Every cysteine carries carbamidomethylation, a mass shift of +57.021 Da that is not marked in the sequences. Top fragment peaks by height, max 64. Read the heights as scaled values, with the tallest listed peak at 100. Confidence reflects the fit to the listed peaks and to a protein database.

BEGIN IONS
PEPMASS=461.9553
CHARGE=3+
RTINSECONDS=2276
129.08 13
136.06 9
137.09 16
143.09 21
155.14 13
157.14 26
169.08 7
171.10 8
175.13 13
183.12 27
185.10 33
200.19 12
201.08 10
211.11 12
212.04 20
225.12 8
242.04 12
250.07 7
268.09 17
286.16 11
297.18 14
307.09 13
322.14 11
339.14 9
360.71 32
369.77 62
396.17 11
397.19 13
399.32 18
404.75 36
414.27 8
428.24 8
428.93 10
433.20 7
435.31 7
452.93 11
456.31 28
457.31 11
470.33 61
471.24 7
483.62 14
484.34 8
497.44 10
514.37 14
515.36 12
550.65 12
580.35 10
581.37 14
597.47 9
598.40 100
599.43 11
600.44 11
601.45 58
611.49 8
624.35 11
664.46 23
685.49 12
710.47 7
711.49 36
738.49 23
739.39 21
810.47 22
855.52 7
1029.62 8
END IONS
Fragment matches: 155.14 [y1]; 268.09 [y2]; 397.19 [y3]; 664.46 [y6]; 1029.62 [y10]; 600.44 [y12++]; 185.10 [b2]; 497.44 [b6]; 360.71 [b8++]; 137.09 [y1-H2O]; 250.07 [y2-H2O]; 435.31 [y8-H2O++]; 157.14 [a2]; 456.31 [prec-H2O+++]
Call: IAVAAASK[+8.0142]PAVEIK[+8.0142] [very strong, 99%]
Mods: a heavy SILAC label on K8 and a heavy SILAC label on K14; Chemical formula: C50[13C]12H110N12[15N]4O18; Error: -2.0 ppm; Share of listed intensity explained: 21%; Bond coverage: 7 of 13; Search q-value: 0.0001; Source protein: Cellular retinoic acid-binding protein 2 (CRABP2, P29373); Location: 32-45; Taxon: Homo sapiens; Measured neutral mass: 1382.844 Da; Residues whose order the peaks leave open: I1-A2, V3-A4, S7-K8, P9-V11

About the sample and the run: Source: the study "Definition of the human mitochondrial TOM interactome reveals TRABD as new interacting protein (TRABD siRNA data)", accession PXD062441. The sample was prepared from Homo sapiens. The study maps the human mitochondrial TOM complex interactome and identifies TRABD as a new interactor. In this dataset, HEK293 cells were treated with TRABD siRNA or non-targeting siRNA, SILAC labelled, and lysates were mixed to measure the effect of TRABD knockdown on the cellular proteome, in four biological replicates with a label switch. The sample: strain: HEK293 Flp-In T-REx; material: whole cell lysate; medium: SILAC DMEM high glucose with 10% dialyzed FBS; time: 72 h after siRNA transfection; silac mix: TRABD siRNA versus non-targeting siRNA. Peptides were produced with trypsin as the protease. The instrument was Orbitrap Ascend, and the fragmentation method was HCD. Low-resolution MS/MS; allow 0.5 m/z on fragment masses.